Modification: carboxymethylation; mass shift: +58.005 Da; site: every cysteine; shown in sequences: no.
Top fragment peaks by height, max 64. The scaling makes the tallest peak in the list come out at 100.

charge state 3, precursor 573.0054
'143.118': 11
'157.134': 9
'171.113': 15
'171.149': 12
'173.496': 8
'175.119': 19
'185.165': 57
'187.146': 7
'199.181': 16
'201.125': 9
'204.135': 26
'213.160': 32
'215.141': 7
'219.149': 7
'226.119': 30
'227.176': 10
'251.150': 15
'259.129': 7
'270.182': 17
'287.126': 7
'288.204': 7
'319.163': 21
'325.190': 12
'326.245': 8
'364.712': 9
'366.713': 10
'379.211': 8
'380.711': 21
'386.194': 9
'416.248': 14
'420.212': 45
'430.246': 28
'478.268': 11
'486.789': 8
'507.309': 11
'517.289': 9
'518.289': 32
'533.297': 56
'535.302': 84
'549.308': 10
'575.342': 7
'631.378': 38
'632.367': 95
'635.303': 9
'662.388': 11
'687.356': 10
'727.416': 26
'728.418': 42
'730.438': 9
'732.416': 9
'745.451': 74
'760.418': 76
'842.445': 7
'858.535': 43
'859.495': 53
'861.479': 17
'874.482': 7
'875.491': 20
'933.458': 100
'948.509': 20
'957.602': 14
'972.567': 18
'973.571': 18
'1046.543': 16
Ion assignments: y2 204.135, y3 319.163, y4 420.212, y5 533.297, y6 632.367, y7 745.451, y8 858.535, y9 957.602, b2 251.150, b3 379.211, b5 535.302, b7 760.418, b7++ 380.711, b8++ 430.246, b9 972.567, b9++ 486.789, y7-NH3 728.418, y7-NH3++ 364.712, b5-H2O 517.289, a5 507.309, a7 732.416, internal VL-CO 185.165, internal IT-CO 187.146, internal LI-CO 199.181, internal VL 213.160, internal IT 215.141, internal PQ 226.119, internal LI 227.176, internal VPQ 325.190, internal VLI 326.245, b9 M+1 973.571
Peptide: LHQGVPQVLIVITDGK
Confidence: confident
PTMs: none; Molecular formula: C78H133N21O22; Monoisotopic mass: 1715.9934 Da; Mass error: +0.6 ppm; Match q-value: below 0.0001; Precursor neutral mass: 1715.994 Da; Stretches of unproven order: L1-H2, G4-V5, P6-Q7, G15-K16

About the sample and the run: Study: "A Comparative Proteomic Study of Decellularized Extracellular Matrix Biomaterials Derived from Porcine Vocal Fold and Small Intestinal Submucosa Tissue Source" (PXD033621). The material is from Sus scrofa. Recorded for this sample: material: vocal fold; treatment: decellularized. Enzyme used for proteolysis: trypsin. Spectrometer: Orbitrap Fusion.